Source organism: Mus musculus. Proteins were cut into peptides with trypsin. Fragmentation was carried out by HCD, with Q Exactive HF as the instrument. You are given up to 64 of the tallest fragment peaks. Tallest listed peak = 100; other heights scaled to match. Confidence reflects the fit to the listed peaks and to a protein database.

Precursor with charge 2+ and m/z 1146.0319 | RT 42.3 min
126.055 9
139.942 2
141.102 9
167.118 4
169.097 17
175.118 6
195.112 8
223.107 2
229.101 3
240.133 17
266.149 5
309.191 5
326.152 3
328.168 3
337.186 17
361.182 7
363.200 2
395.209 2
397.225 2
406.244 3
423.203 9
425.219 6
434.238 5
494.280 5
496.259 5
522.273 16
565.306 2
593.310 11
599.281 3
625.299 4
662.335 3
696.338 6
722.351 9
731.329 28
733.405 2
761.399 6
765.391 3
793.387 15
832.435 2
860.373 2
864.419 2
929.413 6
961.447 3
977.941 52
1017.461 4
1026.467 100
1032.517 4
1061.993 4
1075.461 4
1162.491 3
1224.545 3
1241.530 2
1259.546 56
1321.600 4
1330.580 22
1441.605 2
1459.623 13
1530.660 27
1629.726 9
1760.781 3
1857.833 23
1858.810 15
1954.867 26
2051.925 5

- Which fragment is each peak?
  a2 = 141.10, internal PP-CO = 167.12, b2 = 169.10, y1 = 175.12, internal PP = 195.11, internal PM = 229.10, b3 = 240.13, internal APP = 266.15, a4 = 309.19, internal PPM = 326.15, internal PMV = 328.17, b4 = 337.19, y3 = 361.18, internal APPP = 363.20, a5 = 406.24, internal PPPM = 423.20, internal PPMV = 425.22, b5 = 434.24, internal PPMVA = 496.26, internal PPPMV = 522.27, internal PPPMVA = 593.31, internal PMVAEA = 599.28, internal PPMVAE = 625.30, b7 = 662.34, y7 = 731.33, a8 = 733.41, b8 = 761.40, b9 = 832.44, y8 = 860.37, y19(2+) = 929.41, y20(2+) = 977.94, y21-H2O(2+) = 1017.46, y21(2+) = 1026.47, b11 = 1032.52, y22(2+) = 1061.99, y11 = 1075.46, y12 = 1162.49, y13-H2O = 1241.53, y13 = 1259.55, y14 = 1330.58, y15-H2O = 1441.61, y15 = 1459.62, y16 = 1530.66, y17 = 1629.73, y18 = 1760.78, y19 = 1857.83, y20 = 1954.87, y21 = 2051.93

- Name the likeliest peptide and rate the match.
  PAAPPPMVAEAPSGGTEPGSEGER
Match confidence: high, 99%

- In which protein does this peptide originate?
  Y-box-binding protein 2 (Ybx2, Q9Z2C8), residues 191 to 214.